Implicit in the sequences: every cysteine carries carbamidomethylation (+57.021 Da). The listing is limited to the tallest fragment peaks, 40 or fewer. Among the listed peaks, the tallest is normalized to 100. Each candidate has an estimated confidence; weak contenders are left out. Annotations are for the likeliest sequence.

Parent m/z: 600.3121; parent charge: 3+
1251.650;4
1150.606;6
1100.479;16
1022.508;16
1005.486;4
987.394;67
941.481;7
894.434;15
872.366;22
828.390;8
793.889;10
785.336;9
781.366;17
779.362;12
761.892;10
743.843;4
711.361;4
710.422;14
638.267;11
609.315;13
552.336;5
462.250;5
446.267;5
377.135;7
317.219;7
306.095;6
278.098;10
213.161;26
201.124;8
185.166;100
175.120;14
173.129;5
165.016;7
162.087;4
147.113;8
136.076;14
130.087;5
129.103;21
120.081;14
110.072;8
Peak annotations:
185.166,a2
213.161,b2
781.366,y6
1022.508,y8
120.081,immonium F
175.120,y1
609.315,y4
761.892,y13-CH4SO++
793.889,y13++
201.124,internal-VT
1150.606,y9
173.129,internal-VT-CO
462.250,y3
1005.486,y8-NH3
1251.650,y10
Peptide matches:
  LVTSM[+15.9949]TKQLGDFWTR (confident, 99%)
Mods: oxidation on M5
Precursor mass error: +3.4 ppm
Explained intensity: 46%
Backbone bonds with an ion: 8 of 14
Protein: Laminin subunit beta-3 (LAMB3, Q13751)
Protein positions: 1028-1042
Organism: Homo sapiens

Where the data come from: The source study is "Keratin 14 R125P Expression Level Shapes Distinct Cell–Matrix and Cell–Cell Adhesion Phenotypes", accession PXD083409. The sample was sourced from Homo sapiens. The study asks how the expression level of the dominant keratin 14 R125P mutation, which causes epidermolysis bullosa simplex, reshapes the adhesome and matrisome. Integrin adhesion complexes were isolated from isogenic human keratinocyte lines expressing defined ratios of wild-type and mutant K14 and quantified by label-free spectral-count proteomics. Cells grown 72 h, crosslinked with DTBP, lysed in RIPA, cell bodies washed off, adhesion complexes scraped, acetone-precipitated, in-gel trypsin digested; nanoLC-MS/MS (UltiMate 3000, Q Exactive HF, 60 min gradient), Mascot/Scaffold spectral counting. Sample details: material: integrin adhesion complexes from keratinocytes; time: 72 h culture; extract: DTBP-crosslinked integrin adhesion complex isolation, in-gel trypsin digestion. Peptides were generated by digestion with trypsin. Measured on Q Exactive HF.